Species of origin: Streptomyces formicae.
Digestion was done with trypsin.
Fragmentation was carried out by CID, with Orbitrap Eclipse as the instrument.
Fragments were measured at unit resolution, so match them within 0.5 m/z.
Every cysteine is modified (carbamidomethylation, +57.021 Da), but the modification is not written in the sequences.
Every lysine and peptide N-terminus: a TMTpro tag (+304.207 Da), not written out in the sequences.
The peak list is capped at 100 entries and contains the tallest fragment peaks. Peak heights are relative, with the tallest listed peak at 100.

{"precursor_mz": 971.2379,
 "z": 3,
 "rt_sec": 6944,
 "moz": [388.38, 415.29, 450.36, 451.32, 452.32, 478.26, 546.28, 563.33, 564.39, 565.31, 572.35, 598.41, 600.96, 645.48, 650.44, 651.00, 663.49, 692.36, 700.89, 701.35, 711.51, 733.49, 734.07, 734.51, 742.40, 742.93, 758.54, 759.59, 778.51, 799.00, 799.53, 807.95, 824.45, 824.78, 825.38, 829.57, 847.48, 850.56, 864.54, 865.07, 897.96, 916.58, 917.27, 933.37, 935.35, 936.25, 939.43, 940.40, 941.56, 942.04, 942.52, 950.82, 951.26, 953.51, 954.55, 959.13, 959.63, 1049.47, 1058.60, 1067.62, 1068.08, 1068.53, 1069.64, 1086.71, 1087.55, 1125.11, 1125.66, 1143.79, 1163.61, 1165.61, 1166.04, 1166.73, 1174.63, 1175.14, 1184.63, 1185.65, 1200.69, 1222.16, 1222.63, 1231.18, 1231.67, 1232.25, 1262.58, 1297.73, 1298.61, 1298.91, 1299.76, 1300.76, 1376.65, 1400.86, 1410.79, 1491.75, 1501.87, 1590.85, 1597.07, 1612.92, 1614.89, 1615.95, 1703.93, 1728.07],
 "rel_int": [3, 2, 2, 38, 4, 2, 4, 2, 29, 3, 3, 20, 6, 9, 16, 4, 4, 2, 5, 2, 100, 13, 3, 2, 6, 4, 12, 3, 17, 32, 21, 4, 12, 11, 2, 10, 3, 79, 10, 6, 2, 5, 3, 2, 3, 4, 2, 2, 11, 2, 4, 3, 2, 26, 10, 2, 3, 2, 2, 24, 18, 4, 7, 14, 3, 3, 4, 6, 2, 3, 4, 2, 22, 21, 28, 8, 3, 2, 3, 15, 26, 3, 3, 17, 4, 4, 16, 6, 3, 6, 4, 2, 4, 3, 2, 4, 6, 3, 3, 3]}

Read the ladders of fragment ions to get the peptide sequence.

The neutral mass is 2910.692 Da for the 3+ precursor at m/z 971.2379.

The y ladder begins at 19.018 (water plus a proton) and is read from the C-terminus:
y1 451.32: +432.30 = K(+304.21)
y2 564.39: +113.07 = L/I
y3 663.49: +99.10 = V
y4 778.51: +115.02 = D
y5 941.56: +163.05 = Y
y6 1069.64: +128.08 = Q
y7 1184.63: +114.99 = D
y8 1297.73: +113.10 = L/I
y9 1410.79: +113.06 = L/I
y11 1612.92: +202.13 = tentatively A + M, or D + S, or T + T, order unknown
Intact peptide (MH+) less the final y ion: 1298.78 = unidentified residues

The b ions, taken from the N-terminus, build up from a proton (1.007):
b(n) 546.28: +545.27 = tentatively L/I + Q, after taking off the terminal +304.21, order unknown
b(n) 758.54: +212.26 = tentatively D + P, or L/I + V, order unknown
b(n) 829.57: +71.03 = A
b(n) 916.58: +87.01 = S
b(n) 1086.71: +170.13 = tentatively A + V, or G + L/I, order unknown
b(n) 1143.79: +57.08 = G
b(n) 1200.69: +56.90 = G
b(n) 1299.76: +99.07 = V
b(n) 1400.86: +101.10 = T
b(n) 1501.87: +101.01 = T
b(n) 1614.89: +113.02 = L/I
b(n) 1728.07: +113.18 = L/I

From these steps alone: [545.27][212.26]AS[170.13]GGVTTLLDQYDVLK. I and L are not distinguished.

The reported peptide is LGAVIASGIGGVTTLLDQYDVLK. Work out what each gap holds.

545.27: [TMTpro]-LGA, 545.350 by calculation
212.26: VI, 212.152 by calculation
170.13: GI, 170.106 by calculation
Total: 2910.693 Da calculated, 2910.692 Da from the precursor.

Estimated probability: 99%
Peaks accounted for: 451.32 = y1+; 799.00 = b15-H2O++; 564.39 = y2+; 1184.63 = y7+; 1231.67 = b22++; 1067.62 = b19++; 1174.63 = b21++ or y20-H2O++; 778.51 = y4+; 1297.73 = y8+; 650.44 = b12++; 1299.76 = b12+; 1086.71 = b9+; 758.54 = b5+; 941.56 = y5+; 829.57 = b6+; 864.54 = b16++; 645.48 = b4+ or y3-H2O+; 1185.65 = y7+ M+1; 1069.64 = y6+; 1300.76 = b12+ M+1; 1143.79 = b10+; 1614.89 = b15+; 600.96 = b11++; 1400.86 = b13+; 916.58 = b7+; 700.89 = b13++; 663.49 = y3+; 1410.79 = y9+; 1298.61 = y8+ M+1; 546.28 = b3+; 807.95 = b15++; 1501.87 = b14+; 1612.92 = y11+; 452.32 = y1+ M+1; 1087.55 = b9+ M+1; 1615.95 = b15+ M+1; 1728.07 = b16+; 565.31 = y2+ M+1; 759.59 = b5+ M+1; 1200.69 = b11+